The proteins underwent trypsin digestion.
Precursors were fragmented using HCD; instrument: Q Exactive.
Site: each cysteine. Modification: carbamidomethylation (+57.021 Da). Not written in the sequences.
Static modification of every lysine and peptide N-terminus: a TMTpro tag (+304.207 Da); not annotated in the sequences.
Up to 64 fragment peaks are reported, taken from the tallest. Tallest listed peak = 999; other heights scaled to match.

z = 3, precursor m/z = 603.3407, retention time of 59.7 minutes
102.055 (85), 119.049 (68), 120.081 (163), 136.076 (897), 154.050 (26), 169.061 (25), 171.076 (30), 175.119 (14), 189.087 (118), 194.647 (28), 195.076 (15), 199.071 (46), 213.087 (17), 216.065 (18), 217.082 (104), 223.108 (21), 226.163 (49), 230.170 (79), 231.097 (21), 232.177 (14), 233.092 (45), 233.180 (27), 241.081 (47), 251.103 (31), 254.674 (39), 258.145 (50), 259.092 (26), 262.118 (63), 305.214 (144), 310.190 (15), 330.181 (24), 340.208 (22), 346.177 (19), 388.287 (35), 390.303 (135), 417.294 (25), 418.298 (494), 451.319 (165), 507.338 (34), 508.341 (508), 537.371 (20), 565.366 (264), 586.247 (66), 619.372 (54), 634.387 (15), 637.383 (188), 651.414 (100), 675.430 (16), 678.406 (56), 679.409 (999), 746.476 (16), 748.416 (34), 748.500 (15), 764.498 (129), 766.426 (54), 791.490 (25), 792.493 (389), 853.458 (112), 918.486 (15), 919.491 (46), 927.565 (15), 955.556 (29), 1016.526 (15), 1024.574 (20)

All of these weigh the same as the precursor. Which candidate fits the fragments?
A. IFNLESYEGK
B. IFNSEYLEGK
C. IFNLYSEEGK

Answer: C (IFNLYSEEGK).

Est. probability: 0.99
Interpreted peaks: 102.06 = immonium E, 120.08 = immonium F, 136.08 = immonium Y, 189.09 = SE-CO internal, 199.07 = SE-H2O internal, 217.08 = SE internal, 223.11 = YS-CO internal, 226.16 = y1++, 231.10 = EE-CO internal, 233.09 = YS-H2O internal, 241.08 = EE-H2O internal, 251.10 = YS internal, 254.67 = y2++, 259.09 = EE internal, 262.12 = FN internal, 305.21 = intact tag, 310.19 = y3-H2O++, 390.30 = a1, 418.30 = b1, 451.32 = y1, 508.34 = y2, 537.37 = a2, 565.37 = b2, 619.37 = y3-H2O, 637.38 = y3, 651.41 = a3, 679.41 = b3, 748.42 = y4-H2O, 764.50 = a4, 766.43 = y4, 792.49 = b4, 853.46 = y5, 927.57 = a5, 955.56 = b5, 1016.53 = y6, 1024.57 = b6-H2O